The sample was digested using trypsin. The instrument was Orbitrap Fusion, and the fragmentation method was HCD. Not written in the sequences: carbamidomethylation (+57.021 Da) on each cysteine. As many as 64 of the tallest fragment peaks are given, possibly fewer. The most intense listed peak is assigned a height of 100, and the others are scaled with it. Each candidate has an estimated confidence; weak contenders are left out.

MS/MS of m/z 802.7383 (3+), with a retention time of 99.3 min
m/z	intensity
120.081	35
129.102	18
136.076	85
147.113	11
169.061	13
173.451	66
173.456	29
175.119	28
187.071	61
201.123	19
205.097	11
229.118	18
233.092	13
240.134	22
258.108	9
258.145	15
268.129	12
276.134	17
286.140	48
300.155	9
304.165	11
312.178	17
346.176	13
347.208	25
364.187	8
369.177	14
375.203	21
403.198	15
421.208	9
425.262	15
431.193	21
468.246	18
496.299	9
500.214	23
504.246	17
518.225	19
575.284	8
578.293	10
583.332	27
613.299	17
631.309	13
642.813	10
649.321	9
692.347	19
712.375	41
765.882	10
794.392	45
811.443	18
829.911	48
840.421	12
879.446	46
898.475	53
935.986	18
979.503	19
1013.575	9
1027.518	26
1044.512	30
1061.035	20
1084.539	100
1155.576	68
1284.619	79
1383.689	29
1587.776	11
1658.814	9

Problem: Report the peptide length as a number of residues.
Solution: A total of 23 residues.

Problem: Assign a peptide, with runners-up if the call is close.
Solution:
#1 EGVYSLVAGFVEAGESVESALHR (firm, 99%)

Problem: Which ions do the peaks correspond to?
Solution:
120.08	imm(F)
136.08	imm(Y)
169.06	b_2-H2O
175.12	y_1
187.07	b_2
201.12	internal-SL
205.10	internal-GF
229.12	internal-VE
258.11	internal-EAG
258.15	a_3
268.13	b_3-H2O
276.13	internal-AGF
286.14	b_3
300.16	internal-VEA
304.17	internal-GFV
312.18	y_2
346.18	internal-YSL-H2O
364.19	internal-YSL
375.20	internal-VAGF
425.26	y_3
431.19	b_4-H2O
496.30	y_4
518.23	b_5-H2O
578.29	y_11^2
583.33	y_5
631.31	b_6-H2O
642.81	y_12^2
649.32	b_6
692.35	y_13^2
712.38	y_6
765.88	y_14^2
794.39	y_15^2
811.44	y_7
829.91	y_16^2
879.45	y_17^2
898.48	y_8
935.99	y_18^2
979.50	y_19^2
1027.52	y_9
1061.04	y_20^2
1084.54	y_10
1155.58	y_11
1284.62	y_12
1383.69	y_13
1587.78	y_15
1658.81	y_16

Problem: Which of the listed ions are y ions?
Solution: y1, y2, y3, y4, y5, y6, y7, y8, y9, y10, y11, y12, y13, y14, y15, y16, y17, y18, y19 and y20.

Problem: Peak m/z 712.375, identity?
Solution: The signal at m/z 712.375 corresponds to y_6, namely the last 6 residues (ESALHR), charge 1+.

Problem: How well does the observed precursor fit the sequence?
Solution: We calculate m/z 802.7360, so the error is +2.8 ppm.

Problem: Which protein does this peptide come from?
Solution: NAD(+) diphosphatase (nudC, A0AA86AMU8, Sulfurospirillum multivorans), residues 169 to 191.